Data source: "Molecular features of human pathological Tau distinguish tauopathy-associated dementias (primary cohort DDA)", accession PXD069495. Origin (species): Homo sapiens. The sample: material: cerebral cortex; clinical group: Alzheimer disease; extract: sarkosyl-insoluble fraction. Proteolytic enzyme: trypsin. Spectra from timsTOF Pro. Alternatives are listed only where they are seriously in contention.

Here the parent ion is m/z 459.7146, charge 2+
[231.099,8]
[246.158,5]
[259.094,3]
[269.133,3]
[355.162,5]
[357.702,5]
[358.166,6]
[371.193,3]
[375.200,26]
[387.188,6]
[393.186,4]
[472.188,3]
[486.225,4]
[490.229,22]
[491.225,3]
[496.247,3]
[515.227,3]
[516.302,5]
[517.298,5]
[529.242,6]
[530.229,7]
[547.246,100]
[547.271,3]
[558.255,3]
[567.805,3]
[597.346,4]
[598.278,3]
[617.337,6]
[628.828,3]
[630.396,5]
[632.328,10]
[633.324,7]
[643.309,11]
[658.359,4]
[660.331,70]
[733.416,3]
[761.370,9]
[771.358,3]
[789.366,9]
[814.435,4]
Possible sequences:
#1 EELGDEAR	99%
Mods: none
Chemical formula: C36H59N11O17
Calculated mass: 917.4090 Da
Precursor error: +6.1 ppm
Intensity explained: 71%
Bonds covered: 6 of 7
Precursor neutral mass: 917.415 Da
Termini: one end was not made by the enzyme
Order taken from the database: A7-R8
Fragment annotation: 231.099 (a2+); 246.158 (y2+); 259.094 (b2+); 358.166 (y3-NH3+); 375.200 (y3+); 490.229 (y4+); 529.242 (y5-H2O+); 530.229 (y5-NH3+); 547.246 (y5+); 643.309 (y6-NH3+); 660.331 (y6+); 771.358 (y7-H2O+); 789.366 (y7+)